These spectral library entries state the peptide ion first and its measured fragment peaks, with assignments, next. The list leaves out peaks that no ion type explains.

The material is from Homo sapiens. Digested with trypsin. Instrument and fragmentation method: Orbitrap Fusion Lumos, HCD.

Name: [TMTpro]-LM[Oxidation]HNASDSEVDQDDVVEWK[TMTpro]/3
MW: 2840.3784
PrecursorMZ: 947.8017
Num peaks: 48
244.093 6 internal DQ
305.214 8 intact tag
359.119 10 internal DQD
408.722 22 b4^2+
418.299 14 b1
444.240 25 b5^2+
451.320 84 y1
474.146 9 internal DQDD
487.756 8 b6^2+
501.336 7 b2-CH4SO
536.758 5 b7-NH3^2+
545.270 27 b7^2+
565.334 15 b2
579.780 13 b8-H2O^2+
588.786 16 b8^2+
637.399 100 y2
644.301 29 b9-H2O^2+
653.307 44 b9^2+
702.393 13 b3
702.841 19 b10^2+
703.342 19 b10^2+ isotope
748.430 21 y3-H2O
752.438 7 b4-CH4SO
760.354 25 b11^2+
766.442 86 y3
816.436 11 b4
823.475 8 b5-CH4SO
824.383 6 b12^2+
824.885 8 b12^2+ isotope
865.510 68 y4
881.897 10 b13^2+
882.398 12 b13^2+ isotope
887.472 11 b5
930.406 11 b14-H2O^2+
930.903 18 b14-NH3^2+
939.410 48 b14^2+
964.578 14 y5
988.945 8 b15^2+
989.446 11 b15^2+ isotope
1025.533 10 b7-CH4SO
1079.605 13 y6
1089.531 10 b7
1194.631 12 y7
1241.607 9 b9-CH4SO
1305.607 6 b9
1306.610 7 b9 isotope
1404.673 6 b10
1437.716 8 y9
How sure: 99%

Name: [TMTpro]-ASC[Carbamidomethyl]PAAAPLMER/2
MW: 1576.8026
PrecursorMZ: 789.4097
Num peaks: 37
158.093 4 y1-NH3
175.119 59 y1
240.134 5 internal PAA
287.135 5 y2-NH3
304.162 5 y2
305.215 25 intact tag
311.171 5 internal PAAA
342.184 5 internal PLM
348.257 18 a1
376.252 50 b1
418.176 11 y3-NH3
435.202 6 y3
435.289 5 a2
463.284 21 b2
471.228 8 internal PLME
595.320 25 a3
605.304 7 b3-H2O
623.315 46 b3
628.312 28 y5-NH3
645.339 42 y5
699.350 10 y6-NH3
716.376 22 y6
763.410 8 a5
780.407 8 parent-H2O^2+
780.897 5 parent-NH3^2+
787.413 15 y7
791.405 23 b5
834.445 7 a6
858.450 6 y8
862.442 43 b6
905.485 5 a7
933.479 60 b7
938.477 7 y9-NH3
955.503 100 y9
1115.533 32 y10
1143.615 7 b9
1202.565 67 y11
How sure: 99%

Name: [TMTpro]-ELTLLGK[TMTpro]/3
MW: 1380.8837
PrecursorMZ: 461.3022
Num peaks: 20
226.164 2 y1^2+
305.215 6 intact tag
311.217 1 y3^2+
406.263 4 a1
433.310 1 y1-H2O
434.258 33 b1
451.321 14 y1
490.332 1 y2-H2O
508.342 100 y2
519.347 4 a2
547.342 31 b2
604.400 2 y3-NH3
620.395 6 a3
621.426 20 y3
630.379 53 b3-H2O
648.390 69 b3
733.479 8 a4
734.512 1 y4
743.463 11 b4-H2O
761.474 26 b4
How sure: 85%

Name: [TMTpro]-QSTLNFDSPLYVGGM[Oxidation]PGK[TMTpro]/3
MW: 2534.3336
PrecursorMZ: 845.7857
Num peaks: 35
120.081 24 F immonium
136.076 35 Y immonium
157.097 3 internal VG
183.149 15 internal PL-CO
211.144 8 internal PL
298.176 5 internal SPL
303.201 17 y3^2+
305.214 11 intact tag
361.155 3 internal VGGM[Oxidation]
374.207 7 internal PLY
433.273 10 b1
451.320 27 y1
508.342 10 y2
520.304 5 b2
603.342 6 b3-H2O
605.395 100 y3
621.353 15 b3
688.432 5 y4-CH4SO
734.437 23 b4
745.451 6 y5-CH4SO
752.427 2 y4
802.475 29 y6-CH4SO
809.451 5 y5
824.452 7 parent-CH4SO^3+
848.480 28 b5
866.473 24 y6
901.543 10 y7-CH4SO
965.541 8 y7
995.551 13 b6
1110.576 27 b7
1128.601 4 y8
1169.619 4 a8
1179.597 28 b8-H2O
1197.607 36 b8
1407.746 11 b10
How sure: 99%